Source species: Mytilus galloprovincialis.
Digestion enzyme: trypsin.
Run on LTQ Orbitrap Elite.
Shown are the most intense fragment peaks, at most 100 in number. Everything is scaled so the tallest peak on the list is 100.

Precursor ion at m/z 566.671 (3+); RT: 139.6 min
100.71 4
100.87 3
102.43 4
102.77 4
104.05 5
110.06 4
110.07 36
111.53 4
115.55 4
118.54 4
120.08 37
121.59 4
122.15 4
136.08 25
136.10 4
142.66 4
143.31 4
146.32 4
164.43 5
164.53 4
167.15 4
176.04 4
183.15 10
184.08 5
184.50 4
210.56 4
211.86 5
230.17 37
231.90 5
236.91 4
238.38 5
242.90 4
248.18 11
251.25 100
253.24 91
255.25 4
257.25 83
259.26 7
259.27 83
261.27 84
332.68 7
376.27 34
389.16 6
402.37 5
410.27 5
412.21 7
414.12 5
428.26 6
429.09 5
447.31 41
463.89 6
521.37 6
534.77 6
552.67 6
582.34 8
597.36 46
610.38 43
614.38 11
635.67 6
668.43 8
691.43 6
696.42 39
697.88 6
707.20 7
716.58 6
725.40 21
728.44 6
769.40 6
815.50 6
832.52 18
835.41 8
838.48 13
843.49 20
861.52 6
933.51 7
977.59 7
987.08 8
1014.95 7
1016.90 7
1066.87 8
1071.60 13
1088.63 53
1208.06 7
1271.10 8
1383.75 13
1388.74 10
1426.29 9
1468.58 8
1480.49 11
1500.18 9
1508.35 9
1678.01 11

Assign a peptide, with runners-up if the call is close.
[TMT6plex]-IRDVFLDYAK[TMT6plex]
Confidence: secure, 99%

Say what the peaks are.
ion	m/z
imm(F)	120.08
imm(Y)	136.08
cleaved tag	230.17
y1+	376.27
y2+	447.31
b3-NH3+	597.36
y3+	610.38
b3+	614.38
b4-NH3+	696.42
y4+	725.40
y5+	838.48
b5-NH3+	843.49
b7-NH3+	1071.60
b7+	1088.63

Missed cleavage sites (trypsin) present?
1, on the C-terminal side of R2.

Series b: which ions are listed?
b3 and b7.

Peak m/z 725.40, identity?
The peak at m/z 725.40 belongs to y4+, i.e. the last 4 residues (DYAK), charge 1+.